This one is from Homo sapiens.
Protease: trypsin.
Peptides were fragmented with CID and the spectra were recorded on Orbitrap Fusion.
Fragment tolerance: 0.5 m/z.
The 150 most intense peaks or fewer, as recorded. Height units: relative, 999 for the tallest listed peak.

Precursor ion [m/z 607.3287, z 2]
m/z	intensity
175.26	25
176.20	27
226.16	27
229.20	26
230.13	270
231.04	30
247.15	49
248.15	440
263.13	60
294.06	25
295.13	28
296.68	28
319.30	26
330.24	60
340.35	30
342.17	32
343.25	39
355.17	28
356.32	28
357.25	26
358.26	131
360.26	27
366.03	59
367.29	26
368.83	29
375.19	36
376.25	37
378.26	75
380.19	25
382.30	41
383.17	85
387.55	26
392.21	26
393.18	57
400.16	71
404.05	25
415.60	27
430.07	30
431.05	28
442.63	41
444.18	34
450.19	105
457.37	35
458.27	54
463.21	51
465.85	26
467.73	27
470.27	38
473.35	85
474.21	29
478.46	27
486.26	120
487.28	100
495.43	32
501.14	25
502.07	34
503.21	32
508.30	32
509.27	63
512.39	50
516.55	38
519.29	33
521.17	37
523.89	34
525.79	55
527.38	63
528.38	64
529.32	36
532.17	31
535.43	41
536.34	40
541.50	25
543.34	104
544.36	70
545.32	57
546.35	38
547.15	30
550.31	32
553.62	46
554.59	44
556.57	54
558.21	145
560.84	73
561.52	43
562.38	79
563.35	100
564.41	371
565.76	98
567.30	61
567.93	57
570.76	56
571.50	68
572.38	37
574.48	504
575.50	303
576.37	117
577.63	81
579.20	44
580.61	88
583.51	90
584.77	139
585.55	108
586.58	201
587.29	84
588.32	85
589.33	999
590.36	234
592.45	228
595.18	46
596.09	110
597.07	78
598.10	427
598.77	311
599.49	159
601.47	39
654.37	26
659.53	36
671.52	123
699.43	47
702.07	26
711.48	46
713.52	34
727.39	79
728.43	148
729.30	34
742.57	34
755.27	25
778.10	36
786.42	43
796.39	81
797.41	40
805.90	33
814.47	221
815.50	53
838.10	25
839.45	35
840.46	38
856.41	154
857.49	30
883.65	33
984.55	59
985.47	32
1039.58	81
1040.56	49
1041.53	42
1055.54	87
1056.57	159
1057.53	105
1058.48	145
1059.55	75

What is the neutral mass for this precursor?
1212.643 Da, where the mass equals 2 times (m/z − 1.00728).

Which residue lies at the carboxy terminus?
Arginine, i.e. R.

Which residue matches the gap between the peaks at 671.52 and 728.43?
They sit 56.91 apart, and that matches glycine (G) (residue mass 57.02).

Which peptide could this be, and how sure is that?
[TMT6plex]-QQGPSSPQR (0.99)

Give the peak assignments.
y1: 175.26
a1: 330.24
b1: 358.26
y3-17: 383.17
b2: 486.26
b3: 543.34
y5: 574.48
precursor-18^2+: 598.10
y6: 671.52
b5: 727.39
y7: 728.43
y7 isotope: 729.30
b6-18: 796.39
b6: 814.47
b6 isotope: 815.50
y8: 856.41
y8 isotope: 857.49
b8: 1039.58
b8 isotope: 1040.56

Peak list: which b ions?
b1, b2, b3, b5, b6 and b8.

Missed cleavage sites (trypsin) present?
No.

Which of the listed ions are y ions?
y1, y5, y6, y7 and y8.

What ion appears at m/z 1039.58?
m/z 1039.58 is due to b8, that is, the first 8 residues (QQGPSSPQ), charge 1+.